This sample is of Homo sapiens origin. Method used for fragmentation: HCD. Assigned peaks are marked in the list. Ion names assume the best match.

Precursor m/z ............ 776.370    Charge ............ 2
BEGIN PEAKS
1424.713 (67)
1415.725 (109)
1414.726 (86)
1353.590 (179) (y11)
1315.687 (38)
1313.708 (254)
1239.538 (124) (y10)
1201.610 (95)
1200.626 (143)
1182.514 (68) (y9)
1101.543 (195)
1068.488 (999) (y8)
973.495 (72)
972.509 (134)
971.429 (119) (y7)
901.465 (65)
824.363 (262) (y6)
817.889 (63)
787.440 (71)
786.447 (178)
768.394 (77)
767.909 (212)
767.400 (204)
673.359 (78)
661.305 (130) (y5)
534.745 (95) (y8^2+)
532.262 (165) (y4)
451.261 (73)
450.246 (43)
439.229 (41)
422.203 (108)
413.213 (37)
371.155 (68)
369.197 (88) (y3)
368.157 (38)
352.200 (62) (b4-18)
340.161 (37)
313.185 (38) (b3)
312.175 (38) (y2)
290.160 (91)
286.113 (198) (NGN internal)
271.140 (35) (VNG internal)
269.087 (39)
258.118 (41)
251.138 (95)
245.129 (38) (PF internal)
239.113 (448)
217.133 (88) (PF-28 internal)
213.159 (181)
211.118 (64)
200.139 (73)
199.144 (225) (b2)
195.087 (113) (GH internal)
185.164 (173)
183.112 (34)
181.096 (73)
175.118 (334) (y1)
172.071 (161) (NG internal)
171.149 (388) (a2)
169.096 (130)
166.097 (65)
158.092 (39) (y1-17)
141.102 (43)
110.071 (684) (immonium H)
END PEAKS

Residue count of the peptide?
A total of 13 residues.

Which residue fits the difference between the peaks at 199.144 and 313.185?
The peaks are 114.041 apart, matching asparagine (N) with residue mass 114.043.

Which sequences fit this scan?
* VVNGNPFYEYGHR 99%

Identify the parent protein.
Galectin-4 (LGALS4, P56470), residues 115 to 127.

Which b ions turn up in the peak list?
b2 and b3.

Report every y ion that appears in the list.
y1, y2, y3, y4, y5, y6, y7, y8, y9, y10 and y11.